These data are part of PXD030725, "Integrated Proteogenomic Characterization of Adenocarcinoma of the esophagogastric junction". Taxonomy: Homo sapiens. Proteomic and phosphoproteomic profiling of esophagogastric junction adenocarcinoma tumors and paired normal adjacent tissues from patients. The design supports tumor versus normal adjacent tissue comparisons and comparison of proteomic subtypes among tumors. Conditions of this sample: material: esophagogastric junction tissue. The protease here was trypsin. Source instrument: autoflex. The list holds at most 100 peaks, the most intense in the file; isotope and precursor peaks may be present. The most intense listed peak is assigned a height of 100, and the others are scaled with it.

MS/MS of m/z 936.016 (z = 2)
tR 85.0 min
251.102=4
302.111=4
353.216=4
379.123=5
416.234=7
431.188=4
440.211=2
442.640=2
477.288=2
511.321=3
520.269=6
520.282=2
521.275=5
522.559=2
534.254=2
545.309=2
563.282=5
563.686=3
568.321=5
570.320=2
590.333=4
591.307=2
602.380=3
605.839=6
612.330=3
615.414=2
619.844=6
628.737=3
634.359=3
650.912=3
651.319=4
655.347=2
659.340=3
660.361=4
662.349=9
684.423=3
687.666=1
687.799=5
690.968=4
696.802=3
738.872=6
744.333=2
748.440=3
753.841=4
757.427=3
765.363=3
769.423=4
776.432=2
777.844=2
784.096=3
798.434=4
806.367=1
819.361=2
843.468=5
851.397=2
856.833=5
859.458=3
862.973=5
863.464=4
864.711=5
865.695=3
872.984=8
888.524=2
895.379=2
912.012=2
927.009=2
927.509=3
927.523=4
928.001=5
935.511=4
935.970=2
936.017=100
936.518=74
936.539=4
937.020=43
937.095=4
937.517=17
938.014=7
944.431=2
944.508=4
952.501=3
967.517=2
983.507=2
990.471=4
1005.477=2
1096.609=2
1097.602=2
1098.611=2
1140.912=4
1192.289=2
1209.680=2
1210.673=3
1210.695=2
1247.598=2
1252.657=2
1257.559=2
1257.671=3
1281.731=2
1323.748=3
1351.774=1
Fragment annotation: no ion series assigned
Peptide: no confident match
Neutral mass: 1870.017 Da